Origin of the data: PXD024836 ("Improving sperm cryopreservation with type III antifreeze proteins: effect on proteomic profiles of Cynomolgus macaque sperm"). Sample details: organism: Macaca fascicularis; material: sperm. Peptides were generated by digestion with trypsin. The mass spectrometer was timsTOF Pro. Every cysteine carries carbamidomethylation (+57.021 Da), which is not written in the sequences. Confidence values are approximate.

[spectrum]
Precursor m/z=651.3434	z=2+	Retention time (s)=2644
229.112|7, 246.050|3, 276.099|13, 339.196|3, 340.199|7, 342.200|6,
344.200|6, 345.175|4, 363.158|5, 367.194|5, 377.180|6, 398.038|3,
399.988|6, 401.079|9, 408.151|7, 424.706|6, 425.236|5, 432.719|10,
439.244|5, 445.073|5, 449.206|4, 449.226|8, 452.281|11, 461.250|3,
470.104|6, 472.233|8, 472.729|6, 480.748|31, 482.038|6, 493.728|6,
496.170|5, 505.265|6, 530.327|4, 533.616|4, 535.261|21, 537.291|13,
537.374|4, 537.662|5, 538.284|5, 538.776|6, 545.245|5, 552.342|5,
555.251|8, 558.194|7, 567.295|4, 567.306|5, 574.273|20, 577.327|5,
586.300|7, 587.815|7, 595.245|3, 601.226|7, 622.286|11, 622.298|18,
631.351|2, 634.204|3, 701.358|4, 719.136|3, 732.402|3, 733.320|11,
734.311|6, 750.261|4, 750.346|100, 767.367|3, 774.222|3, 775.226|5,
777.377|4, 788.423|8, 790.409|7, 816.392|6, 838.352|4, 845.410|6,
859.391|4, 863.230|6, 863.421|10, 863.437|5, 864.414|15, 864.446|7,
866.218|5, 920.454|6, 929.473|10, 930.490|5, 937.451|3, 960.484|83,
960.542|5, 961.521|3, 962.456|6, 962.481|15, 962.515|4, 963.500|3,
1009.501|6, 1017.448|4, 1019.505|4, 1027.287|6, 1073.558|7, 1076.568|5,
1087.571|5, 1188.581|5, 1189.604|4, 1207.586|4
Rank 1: IDLPIQSSLCR (firm)
Modified residues: only the fixed ones | Formula: C55H96N16O18S | Calculated mass: 1300.6809 Da | Error: -6.7 ppm | Matched intensity: 42% | Measured neutral mass: 1300.672 Da | Peptide ends: one end was not made by the enzyme | Residues the ladder does not order: S8-R11
Ions assigned: 750.346 y6, 960.484 y8, 480.748 y8 2+, 535.261 y4, 622.298 y5, 537.291 y9 2+, 733.320 y6-NH3, 452.281 LPIQ internal, 472.233 y8-NH3 2+, 1073.558 y9, 586.300 y10-NH3 2+, 342.200 b3, 845.410 y7-H2O, 552.342 b5, 439.244 b4, 863.437 y7, 1188.581 y10